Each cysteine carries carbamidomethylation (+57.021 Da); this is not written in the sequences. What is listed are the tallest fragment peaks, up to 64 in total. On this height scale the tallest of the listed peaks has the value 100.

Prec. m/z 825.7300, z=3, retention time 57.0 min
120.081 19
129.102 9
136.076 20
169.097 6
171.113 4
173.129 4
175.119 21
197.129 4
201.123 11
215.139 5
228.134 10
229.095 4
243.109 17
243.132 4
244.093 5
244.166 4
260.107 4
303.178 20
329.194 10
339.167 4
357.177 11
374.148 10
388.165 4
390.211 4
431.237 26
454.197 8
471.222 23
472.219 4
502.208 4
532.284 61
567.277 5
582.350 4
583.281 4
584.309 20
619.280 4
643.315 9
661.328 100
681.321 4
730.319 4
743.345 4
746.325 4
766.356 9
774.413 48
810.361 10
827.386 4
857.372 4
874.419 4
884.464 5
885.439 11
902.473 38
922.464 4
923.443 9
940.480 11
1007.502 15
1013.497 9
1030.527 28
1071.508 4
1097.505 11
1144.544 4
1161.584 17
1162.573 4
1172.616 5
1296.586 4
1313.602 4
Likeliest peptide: INNEIDQLMNQMQQIETQQR selected as M+1
Confidence: 85%
Alternatives: none
PTMs: none
Elemental formula: C100H168N32O37S2
Monoisotopic mass: 2473.1690 Da
Intensity explained: 76%
Protein's organism: Homo sapiens
Neutral mass: 2474.168 Da (M+1 peak)
Residues whose order the peaks leave open: I1-N2, N3-E4, D6-Q7, N10-Q11
What each peak is: y1 = 175.119, b2 = 228.134, NN internal = 229.095, NQ internal = 243.109, NE internal = 244.093, QM internal = 260.107, y2 = 303.178, NEI-H2O internal = 339.167, NEI internal = 357.177, MNQ internal = 374.148, QMQ internal = 388.165, y3 = 431.237, b4-NH3 = 454.197, b4 = 471.222, NQMQ internal = 502.208, y4 = 532.284, b5-NH3 = 567.277, b5 = 584.309, y5-H2O = 643.315, y5 = 661.328, b6-H2O = 681.321, y6 = 774.413, b7-NH3 = 810.361, b7 = 827.386, y7-H2O = 884.464, y7-NH3 = 885.439, y7 = 902.473, b8-H2O = 922.464, b8-NH3 = 923.443, b8 = 940.480, y8-NH3 = 1013.497, y8 = 1030.527, b9 = 1071.508, y9-NH3 = 1144.544, y9 = 1161.584, b11-NH3 = 1296.586, b11 = 1313.602

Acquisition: The sample analysed here came from Homo sapiens. Enzyme: trypsin. Fragmented using HCD.